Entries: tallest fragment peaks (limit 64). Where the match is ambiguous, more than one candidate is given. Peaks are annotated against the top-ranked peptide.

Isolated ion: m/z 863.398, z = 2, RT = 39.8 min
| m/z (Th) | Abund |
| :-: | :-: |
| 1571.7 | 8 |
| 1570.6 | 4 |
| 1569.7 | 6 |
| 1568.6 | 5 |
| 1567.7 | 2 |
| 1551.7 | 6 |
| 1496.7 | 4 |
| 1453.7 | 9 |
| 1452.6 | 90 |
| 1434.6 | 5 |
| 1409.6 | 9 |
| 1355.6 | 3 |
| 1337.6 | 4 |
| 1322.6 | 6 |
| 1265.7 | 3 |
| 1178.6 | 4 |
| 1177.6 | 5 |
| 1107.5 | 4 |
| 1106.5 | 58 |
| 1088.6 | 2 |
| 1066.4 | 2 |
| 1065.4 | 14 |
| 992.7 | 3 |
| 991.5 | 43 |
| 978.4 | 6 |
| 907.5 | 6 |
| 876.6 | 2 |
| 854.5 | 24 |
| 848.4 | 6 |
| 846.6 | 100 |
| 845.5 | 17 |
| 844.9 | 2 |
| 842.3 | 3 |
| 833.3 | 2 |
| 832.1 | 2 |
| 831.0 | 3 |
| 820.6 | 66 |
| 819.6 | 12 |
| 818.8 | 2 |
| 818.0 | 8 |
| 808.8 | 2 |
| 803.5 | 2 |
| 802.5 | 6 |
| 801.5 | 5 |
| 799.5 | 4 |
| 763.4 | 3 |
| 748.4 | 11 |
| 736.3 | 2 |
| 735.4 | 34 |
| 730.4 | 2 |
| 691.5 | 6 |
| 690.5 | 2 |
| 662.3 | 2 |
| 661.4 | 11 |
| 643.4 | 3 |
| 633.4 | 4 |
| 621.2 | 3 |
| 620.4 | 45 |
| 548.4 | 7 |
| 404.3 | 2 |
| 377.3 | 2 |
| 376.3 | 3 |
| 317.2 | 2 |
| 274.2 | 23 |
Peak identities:
b13: 1452.6
b10: 1106.5
y5: 620.4
b9: 991.5
y6: 735.4
parent-H2O²⁺: 854.5
y2: 274.2
y10: 1065.4
b7: 819.6
b6: 748.4
b5: 661.4
b13 iso1: 1453.7
y14: 1409.6
b4: 548.4
b14: 1551.7
y13: 1322.6
y9: 978.4
y8: 907.5
b7-NH3: 802.5
b7-H2O: 801.5
b13-H2O: 1434.6
b11: 1177.6
b10 iso1: 1107.5
b12: 1337.6
a2: 376.3
y12: 1265.7
y5 iso1: 621.2
b5-H2O: 643.4
b9 iso1: 992.7
b8: 876.6
y7-NH3: 833.3
y6 iso1: 736.3
b1: 317.2
y10 iso1: 1066.4
b7-NH3 iso1: 803.5
b6-H2O: 730.4
b10-H2O: 1088.6
b2: 404.3
b5 iso1: 662.3
Hits: {"(tmt)-SSGSLSAGDDAC(cam)DVR": "very strong"}
Formula: C64[13C]4H113N20[15N]O29S
Calculated mass: 1724.7838 Da
Matched intensity: 64%
Bonds covered: 14 of 14
Protein match: Methionine--tRNA ligase, mitochondrial (MARS2, Q96GW9)
Protein positions: 30-44
Species: Homo sapiens
Measured neutral mass: 1724.781 Da
Peptide ends: one end was not made by the enzyme
Order not shown by the fragments: none

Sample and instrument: This one is from Homo sapiens. Proteolytic enzyme: trypsin. Fragmentation by CID; spectra measured on Orbitrap Fusion Lumos. Expect fragment mass errors of up to 0.5 m/z.